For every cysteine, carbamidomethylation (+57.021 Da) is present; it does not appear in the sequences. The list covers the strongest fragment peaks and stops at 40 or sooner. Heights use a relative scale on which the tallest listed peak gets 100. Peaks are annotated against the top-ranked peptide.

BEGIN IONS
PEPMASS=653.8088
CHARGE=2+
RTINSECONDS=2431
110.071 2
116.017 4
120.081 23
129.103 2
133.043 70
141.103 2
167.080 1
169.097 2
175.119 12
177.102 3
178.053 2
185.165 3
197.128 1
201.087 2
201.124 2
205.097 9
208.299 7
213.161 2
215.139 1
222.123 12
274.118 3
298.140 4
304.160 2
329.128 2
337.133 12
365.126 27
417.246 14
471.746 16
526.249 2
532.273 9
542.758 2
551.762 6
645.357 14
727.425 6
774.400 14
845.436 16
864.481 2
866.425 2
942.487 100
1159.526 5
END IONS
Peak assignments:
- 120.081: imm F
- 133.043: imm C(cam)
- 141.103: int(PA-CO)
- 169.097: int(PA)
- 175.119: y1
- 177.102: a2
- 201.087: int(AE)
- 205.097: b2
- 298.140: int(PAE)
- 304.160: y2
- 329.128: int(CPA)
- 337.133: a3
- 365.126: b3
- 417.246: y3
- 471.746: y8^2+
- 526.249: int(PAELD)
- 532.273: y4
- 542.758: y9-H2O^2+
- 551.762: y9^2+
- 645.357: y5
- 774.400: y6
- 845.436: y7
- 942.487: y8
Peptide: FGCPAELDIER
Posterior probability: 0.99
Modified residues: only the fixed ones; Chemical formula: C56H87N15O19S; Error: +0.5 ppm; Matched intensity: 87%; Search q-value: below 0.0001; Protein match: Cytochrome P450 (RAM_03150, A0A9R0NR61); Residues: 320-330; Residues whose order the peaks leave open: F1-G2

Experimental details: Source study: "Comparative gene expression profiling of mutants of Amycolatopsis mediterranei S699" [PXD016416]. Organism(s): Amycolatopsis mediterranei S699. The sample: material: cells. Digestion: trypsin. What were the spectra measured on? Q Exactive.